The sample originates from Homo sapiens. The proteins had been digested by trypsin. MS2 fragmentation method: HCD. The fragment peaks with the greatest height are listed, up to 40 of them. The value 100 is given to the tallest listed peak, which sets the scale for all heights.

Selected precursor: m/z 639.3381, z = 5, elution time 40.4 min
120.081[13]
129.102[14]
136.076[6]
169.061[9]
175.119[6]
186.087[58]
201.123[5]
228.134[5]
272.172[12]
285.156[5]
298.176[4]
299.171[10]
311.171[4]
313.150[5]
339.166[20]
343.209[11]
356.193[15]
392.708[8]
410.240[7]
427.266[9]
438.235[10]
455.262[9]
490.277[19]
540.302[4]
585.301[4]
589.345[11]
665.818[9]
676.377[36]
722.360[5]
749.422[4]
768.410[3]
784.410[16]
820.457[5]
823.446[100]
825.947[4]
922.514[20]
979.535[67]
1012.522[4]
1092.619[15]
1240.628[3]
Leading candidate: EKC(+57.02)EAAKEALEALVPVTIEVEVPFDLHR
Conf.: 0.90
Chemical formula: C142H230N36O45S | Error: +0.1 ppm | Intensity explained: 12% | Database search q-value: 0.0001 | Residues whose order the peaks leave open: E1-A12, P15-I18, E19-V20, E21-V22, P23-H27
Peak assignments: 120.08 [immonium F] | 175.12 [y1] | 392.71 [y6(2+)] | 665.82 [b12(2+)] | 722.36 [b13(2+)] | 768.41 [y13-H2O(2+)] | 784.41 [y6] | 825.95 [y14(2+)] | 1012.52 [y8] | 1240.63 [y10]